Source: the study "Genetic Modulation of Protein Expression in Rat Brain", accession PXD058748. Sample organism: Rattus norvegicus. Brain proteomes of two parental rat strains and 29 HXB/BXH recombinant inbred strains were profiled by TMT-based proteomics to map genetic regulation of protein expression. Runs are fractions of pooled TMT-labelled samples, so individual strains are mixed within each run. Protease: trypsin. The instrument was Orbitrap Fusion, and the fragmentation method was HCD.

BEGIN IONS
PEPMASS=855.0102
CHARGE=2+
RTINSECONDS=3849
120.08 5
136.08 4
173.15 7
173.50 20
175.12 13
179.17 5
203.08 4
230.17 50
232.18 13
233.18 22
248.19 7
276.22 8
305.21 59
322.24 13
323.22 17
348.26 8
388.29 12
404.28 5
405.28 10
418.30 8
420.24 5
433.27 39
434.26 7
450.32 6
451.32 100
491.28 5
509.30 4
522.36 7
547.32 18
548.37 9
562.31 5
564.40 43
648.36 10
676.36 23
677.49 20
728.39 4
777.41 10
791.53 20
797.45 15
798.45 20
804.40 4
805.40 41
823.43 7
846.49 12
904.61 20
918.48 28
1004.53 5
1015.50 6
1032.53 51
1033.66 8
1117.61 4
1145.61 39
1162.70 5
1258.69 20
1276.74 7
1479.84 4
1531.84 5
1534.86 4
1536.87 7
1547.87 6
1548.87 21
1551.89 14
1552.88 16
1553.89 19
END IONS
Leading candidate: (tmtpro)-QNEELNLLK(tmtpro)
Certainty: secure
Modified residues: a TMTpro tag on the N-terminus and a TMTpro tag on K9; Share of listed intensity explained: 59%; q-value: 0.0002; Stretches of unproven order: none
Fragment ions: intact tag at 305.21, a1 at 405.28, b1 at 433.27, y1 at 451.32, b2 at 547.32, y2 at 564.40, a3 at 648.36, b3 at 676.36, y3 at 677.49, a4 at 777.41, y4 at 791.53, b4 at 805.40, precursor-NH3 2+ at 846.49, y5 at 904.61, b5 at 918.48, a6 at 1004.53, b6-NH3 at 1015.50, b6 at 1032.53, y6 at 1033.66, a7 at 1117.61, b7 at 1145.61, y7 at 1162.70, b8 at 1258.69, y8 at 1276.74